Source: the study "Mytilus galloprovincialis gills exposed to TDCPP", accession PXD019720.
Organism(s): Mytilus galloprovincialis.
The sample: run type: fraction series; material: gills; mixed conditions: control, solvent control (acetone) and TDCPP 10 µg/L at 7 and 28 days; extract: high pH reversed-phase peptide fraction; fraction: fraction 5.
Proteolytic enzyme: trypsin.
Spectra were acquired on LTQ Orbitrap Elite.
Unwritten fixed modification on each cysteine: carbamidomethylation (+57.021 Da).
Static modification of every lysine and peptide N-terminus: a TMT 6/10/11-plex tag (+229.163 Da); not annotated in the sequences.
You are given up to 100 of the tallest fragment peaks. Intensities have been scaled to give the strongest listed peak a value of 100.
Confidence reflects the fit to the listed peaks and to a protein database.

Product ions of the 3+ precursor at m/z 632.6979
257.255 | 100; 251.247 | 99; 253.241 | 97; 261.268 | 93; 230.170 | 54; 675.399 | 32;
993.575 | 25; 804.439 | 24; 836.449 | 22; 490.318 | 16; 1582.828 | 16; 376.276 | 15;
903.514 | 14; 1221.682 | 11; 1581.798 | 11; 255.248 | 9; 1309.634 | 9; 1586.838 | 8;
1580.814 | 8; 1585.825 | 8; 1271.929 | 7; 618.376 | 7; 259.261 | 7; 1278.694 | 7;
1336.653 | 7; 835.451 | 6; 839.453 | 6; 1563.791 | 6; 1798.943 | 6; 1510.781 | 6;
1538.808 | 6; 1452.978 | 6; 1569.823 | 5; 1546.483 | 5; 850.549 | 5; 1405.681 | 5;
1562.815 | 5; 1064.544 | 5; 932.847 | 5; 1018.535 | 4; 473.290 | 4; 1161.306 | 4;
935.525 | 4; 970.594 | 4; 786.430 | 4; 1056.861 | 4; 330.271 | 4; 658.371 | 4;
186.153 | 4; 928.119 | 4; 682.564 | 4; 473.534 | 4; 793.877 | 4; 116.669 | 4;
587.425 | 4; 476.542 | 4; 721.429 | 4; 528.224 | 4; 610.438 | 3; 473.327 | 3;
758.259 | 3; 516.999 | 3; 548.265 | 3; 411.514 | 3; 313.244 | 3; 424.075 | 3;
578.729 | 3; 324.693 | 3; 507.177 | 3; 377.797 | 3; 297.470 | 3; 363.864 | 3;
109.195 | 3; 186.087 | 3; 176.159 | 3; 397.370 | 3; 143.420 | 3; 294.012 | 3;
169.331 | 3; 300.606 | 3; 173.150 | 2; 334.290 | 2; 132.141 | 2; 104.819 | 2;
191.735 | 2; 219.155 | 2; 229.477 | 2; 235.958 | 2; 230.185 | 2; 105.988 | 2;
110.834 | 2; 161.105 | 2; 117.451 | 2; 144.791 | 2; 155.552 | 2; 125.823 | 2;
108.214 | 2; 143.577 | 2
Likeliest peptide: KSGFDVEGQNK
Certainty: very strong
PTMs: only the fixed ones; Monoisotopic mass: 1895.0721 Da; Intensity explained: 24%; Backbone bonds with an ion: 8 of 10; Species: Mytilus galloprovincialis
Fragment annotation: {"whole tag": 230.170, "y1": 376.276, "y2-NH3": 473.290, "y2": 490.318, "b1": 587.425, "y3": 618.376, "y4-NH3": 658.371, "y4": 675.399, "y5-H2O": 786.430, "y5": 804.439, "y6": 903.514, "b5": 993.575, "y7": 1018.535, "b7": 1221.682, "b8": 1278.694}